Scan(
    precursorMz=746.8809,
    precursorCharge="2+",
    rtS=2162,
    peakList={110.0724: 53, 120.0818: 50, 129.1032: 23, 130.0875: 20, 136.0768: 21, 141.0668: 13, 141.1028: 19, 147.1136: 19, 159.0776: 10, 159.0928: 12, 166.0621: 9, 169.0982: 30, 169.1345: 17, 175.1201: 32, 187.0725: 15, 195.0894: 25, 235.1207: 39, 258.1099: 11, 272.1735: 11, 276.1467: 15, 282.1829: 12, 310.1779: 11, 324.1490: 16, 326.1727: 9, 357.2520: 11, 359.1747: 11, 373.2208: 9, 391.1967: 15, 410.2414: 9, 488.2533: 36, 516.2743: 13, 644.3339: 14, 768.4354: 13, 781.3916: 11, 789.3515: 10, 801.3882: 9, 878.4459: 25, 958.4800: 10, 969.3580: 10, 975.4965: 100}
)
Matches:
1. EGAFLPPHQGFHR: high
Modifications: none
Calculated monoisotopic mass: 1491.7371 Da
From protein: Arylsulfatase A (ARSA, P15289)
Neutral mass: 1491.747 Da
Ion assignments: 110.07 (imm. H), 120.08 (imm. F), 159.08 (a2), 175.12 (y1), 187.07 (b2), 235.12 (internal PH), 258.11 (b3), 391.20 (y6²⁺), 488.25 (y8²⁺), 516.27 (y4), 644.33 (y5), 781.39 (y6), 878.45 (y7), 958.48 (y8-NH3), 975.50 (y8)

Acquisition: The biological source of the sample is Homo sapiens. The fragments were produced by HCD.